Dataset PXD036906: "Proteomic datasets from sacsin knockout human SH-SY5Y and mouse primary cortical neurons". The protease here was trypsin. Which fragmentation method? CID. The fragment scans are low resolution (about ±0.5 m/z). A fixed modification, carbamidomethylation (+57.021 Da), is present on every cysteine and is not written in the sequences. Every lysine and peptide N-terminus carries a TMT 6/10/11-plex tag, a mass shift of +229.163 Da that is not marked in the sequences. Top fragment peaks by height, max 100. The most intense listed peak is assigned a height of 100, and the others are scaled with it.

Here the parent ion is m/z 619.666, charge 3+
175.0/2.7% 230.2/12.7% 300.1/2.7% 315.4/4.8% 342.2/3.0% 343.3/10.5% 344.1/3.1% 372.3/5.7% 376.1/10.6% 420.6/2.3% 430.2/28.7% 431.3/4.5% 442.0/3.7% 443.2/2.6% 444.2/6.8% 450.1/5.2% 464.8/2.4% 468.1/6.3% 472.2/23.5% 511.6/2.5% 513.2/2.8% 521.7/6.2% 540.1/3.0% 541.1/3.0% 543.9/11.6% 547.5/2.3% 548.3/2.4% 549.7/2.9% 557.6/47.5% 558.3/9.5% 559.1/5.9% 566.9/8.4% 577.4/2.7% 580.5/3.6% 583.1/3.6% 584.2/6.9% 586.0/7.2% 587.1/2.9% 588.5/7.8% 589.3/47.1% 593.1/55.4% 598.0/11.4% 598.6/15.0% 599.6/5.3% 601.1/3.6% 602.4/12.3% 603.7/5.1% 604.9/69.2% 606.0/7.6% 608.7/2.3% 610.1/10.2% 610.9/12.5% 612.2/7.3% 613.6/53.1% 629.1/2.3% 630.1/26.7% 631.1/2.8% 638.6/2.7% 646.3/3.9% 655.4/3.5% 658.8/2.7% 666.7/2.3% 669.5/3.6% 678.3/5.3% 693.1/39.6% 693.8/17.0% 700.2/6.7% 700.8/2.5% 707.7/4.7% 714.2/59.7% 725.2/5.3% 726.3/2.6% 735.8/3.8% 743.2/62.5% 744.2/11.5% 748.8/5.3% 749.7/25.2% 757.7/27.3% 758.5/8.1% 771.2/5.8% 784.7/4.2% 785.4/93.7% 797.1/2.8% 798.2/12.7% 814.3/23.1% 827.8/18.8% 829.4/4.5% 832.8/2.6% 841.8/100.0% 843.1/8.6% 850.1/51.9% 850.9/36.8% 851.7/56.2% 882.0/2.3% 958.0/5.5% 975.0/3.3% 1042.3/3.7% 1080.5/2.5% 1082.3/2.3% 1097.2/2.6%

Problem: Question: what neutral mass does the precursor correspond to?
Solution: From (m/z − 1.00728) × 3 we get 1855.976 Da.

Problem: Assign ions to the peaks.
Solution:
b14^2	841.8
b13^2	785.4
y7	743.2
b11^2	714.2
precursor-18^3	613.6
b8^2	557.6
y13^2	693.1
y4	430.2
y14^2	757.7
b4	630.1
b12^2	749.7
b2	472.2
b6	798.2
y7+i	744.2
b1	343.3
b4-18	612.2
a2	444.2
y4+i	431.3
y6	646.3
b4+i	631.1
y1	175.0

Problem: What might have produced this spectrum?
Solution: LEGTPACRPSEAALR (99%)

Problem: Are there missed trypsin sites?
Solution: The peptide contains none.

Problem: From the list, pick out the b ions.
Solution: b1, b2, b4, b6, b8, b11, b12, b13 and b14.

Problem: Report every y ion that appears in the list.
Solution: y1, y4, y6, y7, y13 and y14.